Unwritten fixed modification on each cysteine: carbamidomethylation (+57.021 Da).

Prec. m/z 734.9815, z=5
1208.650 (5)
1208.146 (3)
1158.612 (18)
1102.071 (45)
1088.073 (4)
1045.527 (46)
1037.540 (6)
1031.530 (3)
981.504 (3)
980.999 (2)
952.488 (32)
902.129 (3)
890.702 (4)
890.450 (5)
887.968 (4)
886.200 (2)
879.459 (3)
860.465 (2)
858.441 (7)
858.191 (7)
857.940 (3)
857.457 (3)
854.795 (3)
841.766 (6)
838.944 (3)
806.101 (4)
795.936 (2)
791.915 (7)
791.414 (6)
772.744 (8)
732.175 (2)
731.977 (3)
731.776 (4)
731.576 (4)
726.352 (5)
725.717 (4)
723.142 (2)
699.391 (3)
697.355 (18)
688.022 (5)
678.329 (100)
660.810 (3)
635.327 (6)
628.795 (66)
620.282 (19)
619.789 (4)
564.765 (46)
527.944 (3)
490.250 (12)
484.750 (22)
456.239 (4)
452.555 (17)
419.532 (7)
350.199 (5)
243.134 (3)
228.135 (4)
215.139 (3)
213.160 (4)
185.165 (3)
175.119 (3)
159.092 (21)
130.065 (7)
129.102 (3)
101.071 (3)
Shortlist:
1. IEKKYDEELEERLVEWIIVQCGPDVGRPDR | 90%
Mods: only the fixed ones
Formula: C161H256N44O52S
Calculated mass: 3669.8461 Da
Error: +6.8 ppm
Protein: Transgelin (TAGLN, Q01995)
Location: 18-47
Precursor neutral mass: 3669.871 Da
Order not fixed by the main ion series: I1-E2, K3-E8, E10-V14, P23-D24, V25-D29
Annotation: 678.329: y12²⁺; 628.795: y11²⁺; 564.765: y10²⁺; 1045.527: b16²⁺; 1102.071: b17²⁺; 952.488: b15²⁺; 484.750: y9²⁺; 159.092: immonium W; 620.282: y11-NH3²⁺; 697.355: b16³⁺; 1158.612: b18²⁺; 452.555: y12³⁺; 490.250: y13³⁺; 772.744: b18³⁺; 419.532: y11³⁺; 791.915: y14²⁺ iso1; 791.414: y14²⁺; 635.327: b15³⁺; 841.766: y21³⁺; 350.199: y6²⁺; 1208.650: b19²⁺ iso1; 726.352: y13-NH3²⁺; 887.968: b14²⁺; 228.135: internal VQ; 456.239: y8²⁺; 731.576: p-NH3⁵⁺; 619.789: y11-H2O²⁺; 731.776: p-NH3⁵⁺ iso1; 213.160: internal LV; 243.134: b2; 175.119: y1; 731.977: p-NH3⁵⁺ iso2; 699.391: y6; 101.071: immonium Q; 185.165: internal LV-CO; 879.459: y22³⁺; 215.139: a2; 1208.146: b19²⁺; 527.944: y14³⁺; 732.175: p-NH3⁵⁺ iso3

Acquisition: Species sampled: Homo sapiens. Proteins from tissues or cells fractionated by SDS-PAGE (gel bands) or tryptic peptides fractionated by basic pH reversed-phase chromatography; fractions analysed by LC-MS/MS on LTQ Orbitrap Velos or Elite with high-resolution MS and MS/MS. The proteins underwent trypsin digestion. Ion dissociation was performed by HCD.